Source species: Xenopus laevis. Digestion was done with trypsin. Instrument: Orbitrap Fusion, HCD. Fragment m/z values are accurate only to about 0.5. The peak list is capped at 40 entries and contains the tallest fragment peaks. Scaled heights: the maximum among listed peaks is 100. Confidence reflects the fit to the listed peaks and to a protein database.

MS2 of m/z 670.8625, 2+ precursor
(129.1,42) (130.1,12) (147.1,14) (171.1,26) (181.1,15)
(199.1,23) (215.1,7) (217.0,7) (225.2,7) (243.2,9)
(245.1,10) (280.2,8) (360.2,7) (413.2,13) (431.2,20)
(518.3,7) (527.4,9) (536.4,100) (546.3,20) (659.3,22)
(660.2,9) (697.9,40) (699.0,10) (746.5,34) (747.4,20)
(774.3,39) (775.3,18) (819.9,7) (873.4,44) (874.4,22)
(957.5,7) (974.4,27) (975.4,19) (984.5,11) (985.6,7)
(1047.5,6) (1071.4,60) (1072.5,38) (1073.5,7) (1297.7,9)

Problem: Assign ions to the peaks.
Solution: 171.1: b2, 215.1: y2-NH3, 360.2: y3, 413.2: y4-H2O, 431.2: y4, 527.4: y10-H2O 2+, 536.4: y10 2+, 546.3: y5, 659.3: y6, 660.2: y6 isotope, 774.3: y7, 775.3: y7 isotope, 873.4: y8, 874.4: y8 isotope, 957.5: y9-NH3, 974.4: y9, 975.4: y9 isotope, 1071.4: y10, 1072.5: y10 isotope

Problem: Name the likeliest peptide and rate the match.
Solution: LGVPTVDLDAQGR
Match probability: 99%